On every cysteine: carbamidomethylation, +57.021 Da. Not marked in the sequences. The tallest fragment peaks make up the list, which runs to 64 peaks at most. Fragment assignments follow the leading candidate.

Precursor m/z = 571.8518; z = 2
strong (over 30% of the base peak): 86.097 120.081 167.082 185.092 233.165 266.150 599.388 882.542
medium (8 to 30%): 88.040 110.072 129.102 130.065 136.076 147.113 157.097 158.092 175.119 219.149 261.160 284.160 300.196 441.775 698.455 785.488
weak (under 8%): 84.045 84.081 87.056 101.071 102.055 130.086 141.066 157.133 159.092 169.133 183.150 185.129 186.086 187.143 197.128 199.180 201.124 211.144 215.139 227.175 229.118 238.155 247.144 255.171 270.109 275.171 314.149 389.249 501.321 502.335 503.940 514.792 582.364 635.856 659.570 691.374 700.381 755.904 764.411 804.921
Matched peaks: 86.10 [imm. L/I], 120.08 [imm. F], 157.10 [int PS-CO], 158.09 [y1-NH3], 167.08 [int PS-H2O], 169.13 [int VP-CO], 175.12 [y1], 183.15 [int PI-CO], 185.09 [int PS], 187.14 [int IT-CO], 197.13 [int VP], 199.18 [int II-CO], 211.14 [int PI], 215.14 [int IT], 227.18 [int II], 233.17 [a2], 261.16 [b2], 266.15 [int PSV-H2O], 284.16 [int PSV], 300.20 [y5++], 389.25 [y3], 441.78 [y8++], 502.34 [y4], 582.36 [y5-NH3], 599.39 [y5], 698.46 [y6], 785.49 [y7], 882.54 [y8]
Best hit: LFPSVPIITR - secure, 99%
Mods: none
Formula: C55H91N13O13
Explained intensity: 74%
Bond coverage: 7 of 9
Neutral mass: 1141.689 Da
Order not fixed by the main ion series: L1-F2, I8-T9

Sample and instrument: The study covers Caenorhabditis elegans and Homo sapiens. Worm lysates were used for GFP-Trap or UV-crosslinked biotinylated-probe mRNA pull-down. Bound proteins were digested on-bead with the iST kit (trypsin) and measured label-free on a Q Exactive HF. The enzyme used for digestion was trypsin. Acquisition: HCD on Q Exactive HF.